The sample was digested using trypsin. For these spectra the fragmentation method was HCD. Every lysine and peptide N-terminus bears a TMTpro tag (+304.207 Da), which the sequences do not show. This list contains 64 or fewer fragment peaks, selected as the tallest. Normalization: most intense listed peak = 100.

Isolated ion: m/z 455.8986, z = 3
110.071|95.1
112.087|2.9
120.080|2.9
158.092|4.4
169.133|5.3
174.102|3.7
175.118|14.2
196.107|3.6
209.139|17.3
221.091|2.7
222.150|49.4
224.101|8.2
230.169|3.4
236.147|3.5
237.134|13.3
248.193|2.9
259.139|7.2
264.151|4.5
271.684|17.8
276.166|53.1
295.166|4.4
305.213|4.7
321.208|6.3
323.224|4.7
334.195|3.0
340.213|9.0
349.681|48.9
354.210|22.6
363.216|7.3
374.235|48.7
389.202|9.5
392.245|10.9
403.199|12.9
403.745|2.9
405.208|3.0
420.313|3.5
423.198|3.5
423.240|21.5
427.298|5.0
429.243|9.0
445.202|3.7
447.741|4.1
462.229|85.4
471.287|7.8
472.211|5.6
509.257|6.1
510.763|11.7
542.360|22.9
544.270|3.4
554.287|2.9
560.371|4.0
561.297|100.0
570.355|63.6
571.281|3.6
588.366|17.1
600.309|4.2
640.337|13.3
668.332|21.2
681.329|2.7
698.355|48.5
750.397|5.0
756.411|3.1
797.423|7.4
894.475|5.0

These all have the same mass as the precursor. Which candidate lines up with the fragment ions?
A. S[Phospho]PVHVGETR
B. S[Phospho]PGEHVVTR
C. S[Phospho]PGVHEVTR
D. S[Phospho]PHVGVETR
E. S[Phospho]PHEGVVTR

(A)
How many b and y ions match? 13 for A, 6 for B, 6 for C, 9 for D and 6 for E.

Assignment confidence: 99%
Peak labels:
mz,ion
110.071,Imm-H
112.087,Imm-R-NH3
158.092,y1-NH3
175.118,y1
209.139,int VH-CO
237.134,int VH
259.139,y2-NH3
276.166,y2
305.213,cleaved tag
349.681,y6++
354.210,b4-H3PO4++
403.199,b4++
403.745,b5-H3PO4++
405.208,y3
423.198,int HVGE
423.240,parent-H3PO4+++
445.202,y4-NH3
447.741,y8++
462.229,y4
471.287,b2-H3PO4
472.211,b1
544.270,y5-NH3
561.297,y5
570.355,b3-H3PO4
640.337,a3
668.332,b3
681.329,y6-NH3
698.355,y6
797.423,y7
894.475,y8